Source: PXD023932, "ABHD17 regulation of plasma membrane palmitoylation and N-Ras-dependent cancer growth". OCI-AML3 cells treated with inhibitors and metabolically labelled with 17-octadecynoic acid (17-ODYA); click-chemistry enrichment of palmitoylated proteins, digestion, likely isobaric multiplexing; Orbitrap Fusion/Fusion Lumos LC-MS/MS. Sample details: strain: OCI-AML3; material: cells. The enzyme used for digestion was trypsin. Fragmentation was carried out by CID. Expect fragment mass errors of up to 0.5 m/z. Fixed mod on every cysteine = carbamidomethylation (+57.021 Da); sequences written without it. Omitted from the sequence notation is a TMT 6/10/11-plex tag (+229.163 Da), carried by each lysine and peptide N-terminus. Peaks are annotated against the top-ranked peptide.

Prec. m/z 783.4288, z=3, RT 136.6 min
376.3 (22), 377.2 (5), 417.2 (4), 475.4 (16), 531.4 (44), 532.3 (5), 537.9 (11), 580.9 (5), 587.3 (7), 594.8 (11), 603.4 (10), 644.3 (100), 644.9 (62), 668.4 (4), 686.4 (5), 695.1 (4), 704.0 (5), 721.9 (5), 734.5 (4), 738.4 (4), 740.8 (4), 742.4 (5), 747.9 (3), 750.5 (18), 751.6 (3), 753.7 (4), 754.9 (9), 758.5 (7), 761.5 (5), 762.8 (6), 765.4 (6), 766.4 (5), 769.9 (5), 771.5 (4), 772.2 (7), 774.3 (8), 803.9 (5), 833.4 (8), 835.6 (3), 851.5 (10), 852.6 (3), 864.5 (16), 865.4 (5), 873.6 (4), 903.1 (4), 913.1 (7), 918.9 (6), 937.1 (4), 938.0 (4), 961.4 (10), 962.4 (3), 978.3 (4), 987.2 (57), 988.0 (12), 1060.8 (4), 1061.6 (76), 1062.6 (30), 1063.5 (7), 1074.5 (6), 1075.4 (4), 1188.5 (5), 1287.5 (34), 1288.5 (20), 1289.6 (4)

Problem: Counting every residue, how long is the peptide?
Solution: 17 residues in total.

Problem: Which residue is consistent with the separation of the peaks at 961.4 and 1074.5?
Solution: The difference is 113.1, which corresponds to leucine or isoleucine (L/I), residue mass 113.1.

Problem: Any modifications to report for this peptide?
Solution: No modification to report.

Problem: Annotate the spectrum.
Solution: 376.3 is y(1) +K; 475.4 is y(2) +V; 603.4 is y(3) +Q; 750.5 is y(4) +F; 851.5 is y(5) +T; 1061.6 is y(7) +PI; 531.4 is y(7)++; 580.9 is y(8)++ +V; 758.5 is y(11)++ +QIN; 961.4 is b(7); 1074.5 is b(8) +I; 537.9 is b(8)++; 1188.5 is b(9) +N; 594.8 is b(9)++; 1287.5 is b(10) +V; 644.3 is b(10)++; 873.6 is b(14)++; 987.2 is b(16)++ +QV; 864.5 is b(14)-H2O++; 377.2 is y(1) 13C; 751.6 is y(4) 13C; 852.6 is y(5) 13C; 962.4 is b(7) 13C; 1062.6 is y(7) 13C; 1075.4 is b(8) 13C; 1288.5 is b(10) 13C

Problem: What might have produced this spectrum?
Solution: {"GDCDGVQINVPITFQVK": 0.99}

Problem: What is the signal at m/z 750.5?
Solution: At m/z 750.5: y(4), corresponding to the last 4 residues (FQVK), charge 1+.

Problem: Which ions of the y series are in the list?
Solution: y1, y2, y3, y4, y5, y7, y8 and y11.

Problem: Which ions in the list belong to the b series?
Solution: b7, b8, b9, b10, b14 and b16.

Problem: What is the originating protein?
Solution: Integrin beta-2 (ITGB2, P05107), residues 398 to 414.